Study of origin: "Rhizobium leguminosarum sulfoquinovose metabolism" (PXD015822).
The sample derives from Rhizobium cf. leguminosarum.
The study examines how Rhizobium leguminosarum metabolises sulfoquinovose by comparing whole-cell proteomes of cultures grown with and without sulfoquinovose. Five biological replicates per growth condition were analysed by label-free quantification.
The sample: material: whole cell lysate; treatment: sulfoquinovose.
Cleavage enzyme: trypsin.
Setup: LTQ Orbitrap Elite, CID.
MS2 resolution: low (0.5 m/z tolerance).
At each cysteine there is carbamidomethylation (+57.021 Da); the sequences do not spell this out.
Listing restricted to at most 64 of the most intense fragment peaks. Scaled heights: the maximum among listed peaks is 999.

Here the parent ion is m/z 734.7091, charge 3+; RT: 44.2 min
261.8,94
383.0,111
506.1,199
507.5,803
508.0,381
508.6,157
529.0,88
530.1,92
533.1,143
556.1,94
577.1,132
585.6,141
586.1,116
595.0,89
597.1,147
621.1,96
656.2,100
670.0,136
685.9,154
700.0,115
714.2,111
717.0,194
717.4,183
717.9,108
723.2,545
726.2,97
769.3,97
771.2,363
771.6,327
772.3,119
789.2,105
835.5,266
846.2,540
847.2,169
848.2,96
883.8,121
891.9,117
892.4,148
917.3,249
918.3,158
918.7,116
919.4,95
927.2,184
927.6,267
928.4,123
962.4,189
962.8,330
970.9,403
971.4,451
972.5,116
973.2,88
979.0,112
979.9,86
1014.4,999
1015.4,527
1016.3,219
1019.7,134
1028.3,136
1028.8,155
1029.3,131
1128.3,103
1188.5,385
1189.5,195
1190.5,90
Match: FNSALKPSQTNPAGCVFHVK (confidence 99%)
Formula: C98H152N28O28S | Error: +0.1 ppm | Bonds covered: 15 of 19 | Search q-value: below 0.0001 | Measured neutral mass: 2201.105 Da
Interpreted peaks:
- 261.8: b2
- 383.0: y3
- 507.5: y9++
- 530.1: y4
- 533.1: b5
- 595.0: b11++ or y16+++
- 685.9: y19+++ or b19+++
- 723.2: y13++
- 771.6: y14++
- 789.2: y6
- 835.5: y15++
- 846.2: y7
- 847.2: y7 iso1
- 891.9: y16++
- 917.3: y8
- 918.3: y8 iso1
- 927.6: y17++
- 971.4: y18++
- 973.2: b9
- 979.0: b18++
- 1014.4: y9
- 1015.4: y9 iso1
- 1028.3: b19++ or y19++
- 1128.3: y10
- 1188.5: b11
- 1189.5: b11 iso1